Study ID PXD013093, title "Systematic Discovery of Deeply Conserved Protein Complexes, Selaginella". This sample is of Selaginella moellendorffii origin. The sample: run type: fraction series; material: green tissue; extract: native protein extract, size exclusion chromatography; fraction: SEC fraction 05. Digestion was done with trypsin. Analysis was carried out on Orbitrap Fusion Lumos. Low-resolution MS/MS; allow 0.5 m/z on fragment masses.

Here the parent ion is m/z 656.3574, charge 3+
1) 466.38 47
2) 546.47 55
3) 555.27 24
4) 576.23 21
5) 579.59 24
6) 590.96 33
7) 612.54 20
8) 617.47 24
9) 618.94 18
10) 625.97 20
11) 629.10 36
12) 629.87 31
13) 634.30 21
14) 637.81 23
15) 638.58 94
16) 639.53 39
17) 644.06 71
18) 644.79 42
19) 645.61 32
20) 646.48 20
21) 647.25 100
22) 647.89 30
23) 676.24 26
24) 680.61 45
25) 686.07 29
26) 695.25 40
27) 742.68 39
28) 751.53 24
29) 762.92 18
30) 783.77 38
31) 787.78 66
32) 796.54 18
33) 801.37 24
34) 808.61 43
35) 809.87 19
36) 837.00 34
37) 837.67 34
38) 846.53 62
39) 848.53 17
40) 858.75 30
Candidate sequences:
1. LYVGLAGLASDVQTLYQR - near certain, 99%
Modifications: none | Formula: C89H143N23O27 | Calculated monoisotopic mass: 1966.0524 Da | Precursor error: -1.0 ppm | Cleavages seen: 9 of 17 | Order not fixed by the main ion series: L1-V3, G4-L5, G7-L8, S10-V12, Y16-R18
Marked peaks:
ion	m/z
y3	466.38
b5	546.47
y4	579.59
y10++	590.96
b6	617.47
b13++	644.79
y12++	676.24
y5	680.61
b14-H2O++	686.07
b14++	695.25
b15++	751.53
y15++	796.54
y6	808.61
b9	858.75